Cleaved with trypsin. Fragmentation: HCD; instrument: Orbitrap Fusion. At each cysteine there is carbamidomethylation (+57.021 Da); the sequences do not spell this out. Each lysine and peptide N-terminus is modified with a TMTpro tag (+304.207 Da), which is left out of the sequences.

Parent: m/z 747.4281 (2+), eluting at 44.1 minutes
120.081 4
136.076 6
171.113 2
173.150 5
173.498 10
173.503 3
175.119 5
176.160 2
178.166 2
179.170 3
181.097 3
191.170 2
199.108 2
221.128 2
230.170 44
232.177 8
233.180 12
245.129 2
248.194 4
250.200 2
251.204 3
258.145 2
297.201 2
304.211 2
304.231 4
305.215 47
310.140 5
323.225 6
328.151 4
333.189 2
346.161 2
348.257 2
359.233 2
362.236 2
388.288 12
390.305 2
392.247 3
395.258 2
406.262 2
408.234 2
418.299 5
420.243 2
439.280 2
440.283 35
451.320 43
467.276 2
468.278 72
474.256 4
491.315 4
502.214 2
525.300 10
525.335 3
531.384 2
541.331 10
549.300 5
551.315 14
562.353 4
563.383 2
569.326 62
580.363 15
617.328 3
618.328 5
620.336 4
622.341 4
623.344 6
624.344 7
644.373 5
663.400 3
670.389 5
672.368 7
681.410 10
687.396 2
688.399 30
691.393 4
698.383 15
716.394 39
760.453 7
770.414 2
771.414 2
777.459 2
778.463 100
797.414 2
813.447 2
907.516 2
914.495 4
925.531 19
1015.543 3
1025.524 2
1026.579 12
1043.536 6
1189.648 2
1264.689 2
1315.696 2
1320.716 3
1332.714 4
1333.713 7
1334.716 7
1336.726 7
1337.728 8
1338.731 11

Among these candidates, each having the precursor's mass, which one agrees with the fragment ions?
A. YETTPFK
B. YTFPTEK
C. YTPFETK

Answer: B
Counting the matched b and y ions gives 4 for A, 12 for B and 8 for C.

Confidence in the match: confident, 99%
Ion assignments:
imm F: 120.081
imm Y: 136.076
int. PT-CO: 171.113
int. PT-H2O: 181.097
int. PT: 199.108
int. FP: 245.129
tag ion: 305.215
int. PTE-H2O: 310.140
int. PTE: 328.151
a1: 440.283
y1: 451.320
b1: 468.278
a2: 541.331
b2-H2O: 551.315
y2-H2O: 562.353
b2: 569.326
y2: 580.363
y3-H2O: 663.400
y3: 681.410
a3: 688.399
b3-H2O: 698.383
b3: 716.394
y4-H2O: 760.453
y4: 778.463
b4: 813.447
y5-H2O: 907.516
b5: 914.495
y5: 925.531
a6: 1015.543
b6-H2O: 1025.524
y6: 1026.579
b6: 1043.536